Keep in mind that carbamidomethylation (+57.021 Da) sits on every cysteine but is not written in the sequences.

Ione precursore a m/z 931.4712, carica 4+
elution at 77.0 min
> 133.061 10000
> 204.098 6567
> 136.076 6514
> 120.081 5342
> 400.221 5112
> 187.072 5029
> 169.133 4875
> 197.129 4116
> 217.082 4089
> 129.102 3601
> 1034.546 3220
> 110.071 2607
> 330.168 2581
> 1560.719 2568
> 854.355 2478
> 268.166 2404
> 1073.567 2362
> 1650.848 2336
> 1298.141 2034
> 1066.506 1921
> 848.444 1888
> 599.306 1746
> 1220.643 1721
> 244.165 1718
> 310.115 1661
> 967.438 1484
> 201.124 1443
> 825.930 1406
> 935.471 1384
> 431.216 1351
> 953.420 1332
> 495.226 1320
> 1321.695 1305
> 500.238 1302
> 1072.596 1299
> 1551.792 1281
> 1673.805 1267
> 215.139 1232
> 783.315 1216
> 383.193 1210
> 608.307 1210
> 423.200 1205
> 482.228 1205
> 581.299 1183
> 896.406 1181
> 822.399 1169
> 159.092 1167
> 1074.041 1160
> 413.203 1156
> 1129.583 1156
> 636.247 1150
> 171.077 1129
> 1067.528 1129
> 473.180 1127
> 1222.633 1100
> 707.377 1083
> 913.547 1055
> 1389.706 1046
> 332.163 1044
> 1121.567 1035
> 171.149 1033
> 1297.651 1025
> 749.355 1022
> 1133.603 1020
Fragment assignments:
y1+ +N: 133.061
y2+ +A: 204.098
y4+ +PV: 400.221
b2+ +TD: 217.082
b3+ +L: 330.168
b4+ +T: 431.216
b14+: 1551.792
b15+ +V: 1650.848
b15++: 825.930
b20++: 1129.583
y2-NH3+: 187.072
y4-NH3+: 383.193
b4-H2O+: 413.203
b5-H2O+: 500.238
b6-H2O+: 599.306
int(VP-CO): 169.133
int(VP): 197.129
int(LT): 215.139
int(PVA): 268.166
int(HGD): 310.115
int(PSF): 332.163
int(HGDI): 423.200
int(YHGD): 473.180
int(PSFY): 495.226
int(PSFYL): 608.307
int(PSFYLV): 707.377
immonium H: 110.071
immonium F: 120.081
immonium Y: 136.076
Proposed sequence: TDLTSVSVFVDHHLVPSFYLVAFYYHGDIPVAN (prob. 0.90)
Mods: none
Formula: C177H252N40O49
Intensity explained: 61%
Bonds covered: 9 of 32
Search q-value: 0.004
Taxon: Zalophus californianus
Cleavage: one end was not made by the enzyme
Order taken from the database: T1-D2, S5-L14, P16-L20, V21-I29, P30-V31

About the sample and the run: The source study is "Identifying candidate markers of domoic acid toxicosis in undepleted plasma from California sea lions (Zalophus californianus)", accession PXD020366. In terms of species, the sample is from Zalophus californianus. Re-analysis of undepleted plasma from California sea lions with or without chronic domoic acid toxicosis, to find candidate protein markers of the disease. 31 plasma samples (14 with toxicosis, 17 without) were analysed in randomized order by label-free shotgun proteomics, with a pooled sample as technical replicate. Sample conditions: material: plasma, undepleted. Cleaved with trypsin. The instrument in this experiment was Orbitrap Fusion Lumos.